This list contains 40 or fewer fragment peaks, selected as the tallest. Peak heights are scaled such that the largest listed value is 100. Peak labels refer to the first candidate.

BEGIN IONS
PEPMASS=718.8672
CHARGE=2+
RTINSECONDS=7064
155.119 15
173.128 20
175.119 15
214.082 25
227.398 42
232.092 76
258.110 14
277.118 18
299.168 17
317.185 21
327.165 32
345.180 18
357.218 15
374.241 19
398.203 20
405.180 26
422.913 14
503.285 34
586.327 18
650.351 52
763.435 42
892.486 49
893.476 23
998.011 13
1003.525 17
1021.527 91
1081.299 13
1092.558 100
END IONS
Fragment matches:
374.241,y_3 +QVK
503.285,y_4 +E
650.351,y_5 +F
763.435,y_6 +I
892.486,y_7 +E
1021.527,y_8 +E
1092.558,y_9 +A
232.092,b_3 +SGS
345.180,b_4 +L
357.218,y_3-NH3
1003.525,y_8-H2O
214.082,b_3-H2O
327.165,b_4-H2O
398.203,b_5-H2O
317.185,a_4
258.110,int(EQ)
277.118,int(FE)
405.180,int(FEQ)
Sequence: SGSLAEEIFEQVK
Certainty: 99%
Alternative assignments: none in contention
PTMs: none
Chemical formula: C63H101N15O23
Error: +0.3 ppm
Matched intensity: 78%
Bonds covered: 8 of 12
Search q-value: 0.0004
Observed mass: 1435.720 Da
Residues the ladder does not order: S1-S3, Q11-K13

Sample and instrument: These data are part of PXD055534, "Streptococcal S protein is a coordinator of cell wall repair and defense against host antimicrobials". Organism(s): Streptococcus pneumoniae D39. The sample: strain: D39; material: cell lysate; medium: C+Y medium; time: exponential phase (OD600 0.2); extract: GFP-Trap pull-down. Protease for the digest: trypsin. The mass spectrometer used for acquisition was Orbitrap Exploris 480.